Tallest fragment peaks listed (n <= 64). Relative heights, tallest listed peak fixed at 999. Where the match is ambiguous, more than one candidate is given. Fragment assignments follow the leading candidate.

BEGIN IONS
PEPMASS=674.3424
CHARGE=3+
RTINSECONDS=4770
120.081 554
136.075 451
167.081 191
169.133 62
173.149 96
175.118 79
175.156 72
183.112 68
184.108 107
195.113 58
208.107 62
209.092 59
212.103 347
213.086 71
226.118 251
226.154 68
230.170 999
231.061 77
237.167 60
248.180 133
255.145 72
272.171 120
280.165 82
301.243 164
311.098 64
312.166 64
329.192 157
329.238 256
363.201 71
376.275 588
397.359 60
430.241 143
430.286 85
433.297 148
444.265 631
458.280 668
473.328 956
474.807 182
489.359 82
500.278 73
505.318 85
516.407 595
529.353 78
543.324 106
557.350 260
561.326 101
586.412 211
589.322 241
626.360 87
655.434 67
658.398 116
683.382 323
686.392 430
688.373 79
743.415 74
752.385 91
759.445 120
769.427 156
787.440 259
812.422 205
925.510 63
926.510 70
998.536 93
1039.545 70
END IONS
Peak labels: y1 (175.118), y2 (272.171), y3 (329.192), y4 (430.241), y5 (543.324), b1 (329.238), b2 (444.265), b3 (557.350), b4 (686.392), b5 (787.440), b7 (998.536), y2-NH3 (255.145), y3-NH3 (312.166), y6-H3PO4 (626.360), y7-H3PO4 (683.382), y8-H3PO4 (812.422), y9-H3PO4 (925.510), y10-H3PO4 (1039.545), b5-H2O (769.427), a1 (301.243), a3 (529.353), a4 (658.398), a5 (759.445), cleaved tag (230.170), y9-H3PO4 iso1 (926.510)
Proposed peptide: (tmt)-VDIETPNLEGT(ph)LTGPR - 0.99
Mods: a TMT 6/10/11-plex tag on the N-terminus and phosphorylation on T11
Theoretical neutral mass: 2020.0081 Da
Mass error: -1.3 ppm
Share of listed intensity explained: 41%
Cleavages seen: 11 of 15
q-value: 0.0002
Protein's organism: Homo sapiens
Order not shown by the fragments: P6-N7, L8-T11

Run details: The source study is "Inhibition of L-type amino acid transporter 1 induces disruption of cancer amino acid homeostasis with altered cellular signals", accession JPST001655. The sample is from Homo sapiens. Sample details: material: biliary tract cancer cells; strain: KKU-100; time: 15 min; extract: Fe(III)-IMAC phosphopeptide enrichment. Proteins were cut into peptides with trypsin. Instrument: Q Exactive.